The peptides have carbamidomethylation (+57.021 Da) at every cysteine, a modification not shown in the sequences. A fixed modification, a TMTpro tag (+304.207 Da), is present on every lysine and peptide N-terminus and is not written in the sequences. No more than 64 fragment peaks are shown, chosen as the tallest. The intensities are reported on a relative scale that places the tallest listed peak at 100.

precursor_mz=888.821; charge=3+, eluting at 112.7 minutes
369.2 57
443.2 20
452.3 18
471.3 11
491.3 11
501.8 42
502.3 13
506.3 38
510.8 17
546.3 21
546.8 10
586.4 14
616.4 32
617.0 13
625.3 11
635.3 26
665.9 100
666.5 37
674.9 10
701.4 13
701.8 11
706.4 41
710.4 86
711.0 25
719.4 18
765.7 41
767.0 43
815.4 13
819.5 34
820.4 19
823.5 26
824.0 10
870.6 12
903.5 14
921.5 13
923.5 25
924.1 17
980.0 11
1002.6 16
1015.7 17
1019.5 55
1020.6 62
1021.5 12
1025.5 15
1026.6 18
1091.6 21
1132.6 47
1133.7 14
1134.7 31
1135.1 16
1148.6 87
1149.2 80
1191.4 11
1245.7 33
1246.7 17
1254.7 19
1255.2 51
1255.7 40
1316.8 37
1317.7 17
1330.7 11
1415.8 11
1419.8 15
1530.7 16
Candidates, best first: {"ADLDTTVAGTVALLEALAEHPPR": "99%"}
Modified residues: only the fixed ones; Chemical formula: C111[13C]7H195N29[15N]2O38; Calculated mass: 2663.4455 Da; Intensity explained: 58%; Bond coverage: 15 of 22; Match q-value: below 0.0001; Residues the ladder does not order: A1-D2, L3-D4, G9-T10, E15-A16, P21-R23
Assigned peaks:
| m/z | ion |
|---|---|
| 665.9 | b11-H2O++ |
| 1148.6 | b9 or b20++ |
| 710.4 | b12++ |
| 1020.6 | b7 |
| 369.2 | y3 |
| 1019.5 | y9 |
| 1132.6 | y10 |
| 767.0 | b13++ |
| 706.4 | y6 |
| 506.3 | y4 |
| 1316.8 | y12 |
| 819.5 | y7 |
| 1245.7 | y11 or b22++ |
| 635.3 | y5 |
| 923.5 | b16++ or y18++ |
| 1091.6 | b8 |
| 719.4 | b4 |
| 1015.7 | b18++ |
| 1317.7 | y12 M+1 |
| 1002.6 | b7-H2O or y9-NH3 |
| 1419.8 | b12 |
| 903.5 | b6-H2O |
| 586.4 | b3-H2O |
| 1133.7 | y10 M+1 |
| 921.5 | b6 |
| 701.4 | b4-H2O or b12-H2O++ |
| 1021.5 | b7 M+1 |
| 980.0 | b17++ |
| 1415.8 | y13 |
| 491.3 | b2 |
| 1330.7 | b11-H2O |
| 674.9 | b11++ |

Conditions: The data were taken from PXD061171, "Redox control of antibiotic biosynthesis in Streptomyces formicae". Sample organism: Streptomyces formicae. Conditions of this sample: material: whole-cell biomass; medium: SFM agar; time: 5 days growth. Digestion protease: trypsin. Acquisition details: instrument Orbitrap Eclipse, fragmentation CID. MS2 resolution: low (0.5 m/z tolerance).